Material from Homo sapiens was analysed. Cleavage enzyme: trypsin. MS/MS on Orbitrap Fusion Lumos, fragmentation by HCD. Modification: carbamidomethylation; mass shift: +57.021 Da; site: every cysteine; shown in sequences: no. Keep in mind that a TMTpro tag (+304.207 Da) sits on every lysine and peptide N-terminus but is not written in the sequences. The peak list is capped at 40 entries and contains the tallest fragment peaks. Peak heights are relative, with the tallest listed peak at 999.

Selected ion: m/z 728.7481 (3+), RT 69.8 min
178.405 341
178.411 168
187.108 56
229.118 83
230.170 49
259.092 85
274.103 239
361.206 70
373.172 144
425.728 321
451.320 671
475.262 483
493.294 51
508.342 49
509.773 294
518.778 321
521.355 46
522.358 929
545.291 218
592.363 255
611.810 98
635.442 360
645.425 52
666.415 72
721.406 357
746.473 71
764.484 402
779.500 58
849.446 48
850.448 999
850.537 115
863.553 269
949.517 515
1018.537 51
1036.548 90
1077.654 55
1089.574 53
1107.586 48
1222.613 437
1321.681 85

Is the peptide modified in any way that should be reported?
The answer is no.

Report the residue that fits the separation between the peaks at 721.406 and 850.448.
The difference is 129.042, which corresponds to glutamate (E), residue mass 129.043.

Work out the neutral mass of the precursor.
By the relation M = (m/z − 1.00728) × 3, M is 2183.222 Da.

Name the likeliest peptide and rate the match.
  TSVEEVSADVVEIAK (99%)

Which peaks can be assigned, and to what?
[(451.320, "y_1"), (522.358, "y_2"), (635.442, "y_3"), (764.484, "y_4"), (863.553, "y_5"), (1077.654, "y_7"), (493.294, "b_2"), (592.363, "b_3"), (721.406, "b_4"), (850.448, "b_5"), (949.517, "b_6"), (1036.548, "b_7"), (1107.586, "b_8"), (1222.613, "b_9"), (1321.681, "b_10"), (746.473, "y_4-H2O"), (1018.537, "b_7-H2O"), (1089.574, "b_8-H2O"), (187.108, "int SV"), (229.118, "int VE"), (259.092, "int EE"), (274.103, "int SAD"), (373.172, "int VSAD")]

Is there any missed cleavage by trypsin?
No.

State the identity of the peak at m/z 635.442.
For m/z 635.442, the assignment is y_3: the last 3 residues (IAK), charge 1+.

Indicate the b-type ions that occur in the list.
b2, b3, b4, b5, b6, b7, b8, b9 and b10.

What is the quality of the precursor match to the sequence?
m/z calculated: 728.7467. Resulting error: +1.9 ppm.